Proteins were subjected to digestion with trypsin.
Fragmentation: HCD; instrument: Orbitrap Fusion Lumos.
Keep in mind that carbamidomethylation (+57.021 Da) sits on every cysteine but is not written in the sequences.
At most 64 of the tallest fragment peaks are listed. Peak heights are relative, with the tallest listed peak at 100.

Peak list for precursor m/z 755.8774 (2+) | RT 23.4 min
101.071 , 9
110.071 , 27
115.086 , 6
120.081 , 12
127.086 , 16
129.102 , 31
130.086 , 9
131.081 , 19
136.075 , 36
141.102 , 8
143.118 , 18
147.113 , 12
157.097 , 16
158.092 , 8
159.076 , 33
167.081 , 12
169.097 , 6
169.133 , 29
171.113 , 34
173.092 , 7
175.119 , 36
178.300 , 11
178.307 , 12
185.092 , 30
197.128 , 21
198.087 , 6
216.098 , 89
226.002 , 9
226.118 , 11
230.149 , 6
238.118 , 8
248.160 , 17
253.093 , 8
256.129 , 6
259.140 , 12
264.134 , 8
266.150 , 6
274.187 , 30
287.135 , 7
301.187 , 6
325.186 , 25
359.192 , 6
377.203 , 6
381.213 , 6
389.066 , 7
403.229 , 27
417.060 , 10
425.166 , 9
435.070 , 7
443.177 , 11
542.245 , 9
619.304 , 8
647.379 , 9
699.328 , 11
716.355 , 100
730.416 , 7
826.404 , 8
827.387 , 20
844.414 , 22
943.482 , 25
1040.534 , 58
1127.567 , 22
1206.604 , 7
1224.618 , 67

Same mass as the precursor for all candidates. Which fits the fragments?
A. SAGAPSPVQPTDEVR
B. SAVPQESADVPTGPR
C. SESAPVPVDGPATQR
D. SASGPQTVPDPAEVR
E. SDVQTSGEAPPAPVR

Choice A, SAGAPSPVQPTDEVR.

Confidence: 99%
Assignments:
y1 175.119
y2 274.187
y3 403.229
y5 619.304
y6 716.355
y7 844.414
y8 943.482
y9 1040.534
y10 1127.567
y11 1224.618
b2 159.076
b3 216.098
b4 287.135
y1-NH3 158.092
y6-NH3 699.328
y7-H2O 826.404
y7-NH3 827.387
y11-H2O 1206.604
b3-H2O 198.087
a2 131.081
a4 259.140
int(AP-CO) 141.102
int(PS-CO) 157.097
int(PS-H2O) 167.081
int(AP) 169.097
int(PV-CO) 169.133
int(PS) 185.092
int(PV) 197.128
int(QP) 226.118
int(APS-H2O) 238.118
int(APS) 256.129
int(PVQ) 325.186
int(PSPV) 381.213
int(PTDE) 443.177
int(PTDEV) 542.245
imm(Q) 101.071